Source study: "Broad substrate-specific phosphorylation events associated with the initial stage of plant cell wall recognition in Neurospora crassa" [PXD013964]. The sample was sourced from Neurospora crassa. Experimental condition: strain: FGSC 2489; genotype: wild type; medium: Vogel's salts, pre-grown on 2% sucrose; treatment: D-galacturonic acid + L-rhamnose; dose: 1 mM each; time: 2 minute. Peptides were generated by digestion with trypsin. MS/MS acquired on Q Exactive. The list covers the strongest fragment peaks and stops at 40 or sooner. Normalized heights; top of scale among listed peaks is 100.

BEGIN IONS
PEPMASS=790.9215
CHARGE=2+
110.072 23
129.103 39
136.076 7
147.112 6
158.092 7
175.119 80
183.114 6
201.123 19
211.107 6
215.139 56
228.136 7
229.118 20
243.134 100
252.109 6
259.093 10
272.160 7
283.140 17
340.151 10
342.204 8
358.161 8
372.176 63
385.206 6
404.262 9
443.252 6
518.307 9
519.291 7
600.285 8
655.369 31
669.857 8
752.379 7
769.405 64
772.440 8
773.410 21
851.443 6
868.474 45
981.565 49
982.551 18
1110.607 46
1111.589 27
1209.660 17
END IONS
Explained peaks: 243.13 b2 | 175.12 y1 | 769.41 y6 | 372.18 b3 | 215.14 a2 | 981.57 y8 | 1110.61 y9 | 868.47 y7 | 655.37 y5 | 110.07 imm. H | 229.12 int. EV | 201.12 int. EV-CO | 1209.66 y10 | 259.09 int. EE | 340.15 int. EEV-H2O | 404.26 y3 | 518.31 y4 | 669.86 y11 2+ | 342.20 int. VEL | 358.16 int. EEV | 600.29 b5 | 158.09 y1-NH3 | 752.38 y6-NH3 | 851.44 y7-NH3 | 211.11 int. EV-H2O | 385.21 y6 2+ | 252.11 int. NH
Best match: LEEVELVNHNTKR - 99%
Modified residues: none
Elemental formula: C67H113N21O23
Mass error: -2.1 ppm
Share of listed intensity explained: 80%
Source protein: NADH-cytochrome b5 reductase 2 (mcr-1, Q7SFY2)
Stretches of unproven order: L1-E2, T11-K12